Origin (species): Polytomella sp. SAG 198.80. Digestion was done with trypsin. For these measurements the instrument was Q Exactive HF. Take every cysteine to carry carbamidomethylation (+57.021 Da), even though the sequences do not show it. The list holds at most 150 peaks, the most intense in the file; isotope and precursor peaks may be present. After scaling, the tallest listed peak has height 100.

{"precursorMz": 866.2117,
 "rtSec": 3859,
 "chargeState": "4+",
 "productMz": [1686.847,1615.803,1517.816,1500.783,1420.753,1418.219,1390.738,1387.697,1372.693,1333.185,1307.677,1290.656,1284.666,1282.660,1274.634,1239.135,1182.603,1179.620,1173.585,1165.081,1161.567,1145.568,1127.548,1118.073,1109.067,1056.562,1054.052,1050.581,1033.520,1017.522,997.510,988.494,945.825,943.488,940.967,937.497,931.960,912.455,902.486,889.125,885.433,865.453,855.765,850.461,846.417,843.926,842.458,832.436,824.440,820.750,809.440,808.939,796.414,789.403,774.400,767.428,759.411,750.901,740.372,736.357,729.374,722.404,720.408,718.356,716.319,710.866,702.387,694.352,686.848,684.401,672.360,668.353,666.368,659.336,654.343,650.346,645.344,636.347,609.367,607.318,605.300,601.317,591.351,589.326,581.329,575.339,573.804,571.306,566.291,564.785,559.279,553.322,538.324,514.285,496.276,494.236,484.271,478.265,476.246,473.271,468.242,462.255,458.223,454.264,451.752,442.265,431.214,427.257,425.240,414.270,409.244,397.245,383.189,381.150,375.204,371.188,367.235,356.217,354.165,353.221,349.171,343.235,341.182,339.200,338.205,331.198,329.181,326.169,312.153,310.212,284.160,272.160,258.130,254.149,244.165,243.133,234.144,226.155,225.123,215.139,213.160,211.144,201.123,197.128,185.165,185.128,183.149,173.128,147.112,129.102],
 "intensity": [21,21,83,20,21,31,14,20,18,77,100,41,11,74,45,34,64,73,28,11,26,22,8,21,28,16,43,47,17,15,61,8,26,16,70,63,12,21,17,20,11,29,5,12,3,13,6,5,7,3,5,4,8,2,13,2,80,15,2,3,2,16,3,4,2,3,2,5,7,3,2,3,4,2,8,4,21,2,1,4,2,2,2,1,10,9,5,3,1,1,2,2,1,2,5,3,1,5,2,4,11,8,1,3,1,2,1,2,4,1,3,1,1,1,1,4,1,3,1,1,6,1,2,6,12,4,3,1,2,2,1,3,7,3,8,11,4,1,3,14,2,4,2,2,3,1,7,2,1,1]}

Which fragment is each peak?
147.112 → y1
244.165 → y2
331.198 → y3
473.271 → y5
645.344 → y7
774.400 → y8
902.486 → y9
451.752 → y9²⁺
1017.522 → y10
1145.568 → y11
1274.634 → y12
1387.697 → y13
694.352 → y13²⁺
1500.783 → y14
750.901 → y14²⁺
1615.803 → y15
1686.847 → y16
843.926 → y16²⁺
912.455 → y17²⁺
940.967 → y18²⁺
997.510 → y19²⁺
1054.052 → y20²⁺
1118.073 → y21²⁺
1182.603 → y22²⁺
1239.135 → y23²⁺
1282.660 → y24²⁺
1333.185 → y25²⁺
889.125 → y25³⁺
1418.219 → y27²⁺
945.825 → y27³⁺
243.133 → b2
356.217 → b3
427.257 → b4
514.285 → b5
684.401 → b7
129.102 → y1-H2O
226.155 → y2-H2O
1127.548 → y11-H2O
564.785 → y11-NH3²⁺
931.960 → y18-H2O²⁺
988.494 → y19-H2O²⁺
1109.067 → y21-H2O²⁺
1173.585 → y22-H2O²⁺
225.123 → b2-H2O
338.205 → b3-H2O
409.244 → b4-H2O
496.276 → b5-H2O
609.367 → b6-H2O
215.139 → a2
173.128 → internal-SL-CO
185.128 → internal-LA
201.123 → internal-SL
254.149 → internal-LAS-H2O
272.160 → internal-LAS
329.181 → internal-KEA
371.188 → internal-LEQ
381.150 → internal-GHAD
431.214 → internal-TSLE
458.223 → internal-SLEQ
484.271 → internal-LEQL

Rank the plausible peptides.
* EILASLGLTSLEQLIGHADLLEQDKEATAASPK	0.99

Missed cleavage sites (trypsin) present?
1, after K25.

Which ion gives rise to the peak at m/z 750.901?
m/z 750.901 represents y14²⁺, namely the last 14 residues (LLEQDKEATAASPK), charge 2+.

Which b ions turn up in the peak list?
b2, b3, b4, b5 and b7.

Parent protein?
Glutamine amidotransferase type-2 domain-containing protein (PPAR00522_LOCUS19650, A0A7S0VRE8, Polytomella parva), residues 1285 to 1317; number of other genes with the same peptide: 2.